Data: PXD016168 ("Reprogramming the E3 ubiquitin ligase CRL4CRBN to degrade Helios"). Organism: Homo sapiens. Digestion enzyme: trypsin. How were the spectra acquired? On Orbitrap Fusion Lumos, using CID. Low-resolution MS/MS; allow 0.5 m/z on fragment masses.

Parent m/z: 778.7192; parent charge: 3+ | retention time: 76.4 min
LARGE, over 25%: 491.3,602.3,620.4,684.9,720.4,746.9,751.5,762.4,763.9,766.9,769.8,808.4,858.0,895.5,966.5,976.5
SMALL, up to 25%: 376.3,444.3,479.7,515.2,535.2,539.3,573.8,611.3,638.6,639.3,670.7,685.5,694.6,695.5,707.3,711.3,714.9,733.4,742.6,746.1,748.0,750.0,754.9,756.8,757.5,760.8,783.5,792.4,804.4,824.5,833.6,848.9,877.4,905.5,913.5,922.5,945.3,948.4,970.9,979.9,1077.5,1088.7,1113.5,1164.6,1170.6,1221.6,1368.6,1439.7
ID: [TMT6plex]-EVM[Oxidation]QATATSGFASGMEDK[TMT6plex]
Match probability: 99%
Mods: a TMT 6/10/11-plex tag on the N-terminus, oxidation on M3 and a TMT 6/10/11-plex tag on K18; Molecular formula: C92[13C]8H162N22[15N]2O35S2; Monoisotopic mass: 2333.1285 Da; Error: +3.1 ppm; Matched intensity: 69%; Cleavages seen: 14 of 17; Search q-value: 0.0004; Protein: WW domain-containing adapter protein with coiled-coil (WAC, Q9BTA9); Order not fixed by the main ion series: E1-Q4
Matched peaks: 376.3 (y1), 491.3 (y2), 539.3 (b8++), 573.8 (b9-H2O++), 602.3 (b10-H2O++ or y3-H2O), 611.3 (b10++), 620.4 (y3), 684.9 (b11++), 720.4 (b12++), 733.4 (b4), 751.5 (y4), 754.9 (b13-H2O++), 756.8 (y13-H2O++), 763.9 (b13++), 783.5 (b14-H2O++), 792.4 (b14++ or y14-H2O++), 804.4 (b5), 808.4 (y5), 848.9 (b15-H2O++), 858.0 (b15++), 877.4 (y6-H2O), 895.5 (y6), 905.5 (b6), 913.5 (b16-H2O++), 922.5 (b16++), 948.4 (y7-H2O), 966.5 (y7), 970.9 (b17-H2O++), 976.5 (b7), 1077.5 (b8), 1113.5 (y8), 1164.6 (b9), 1170.6 (y9), 1221.6 (b10), 1368.6 (b11), 1439.7 (b12)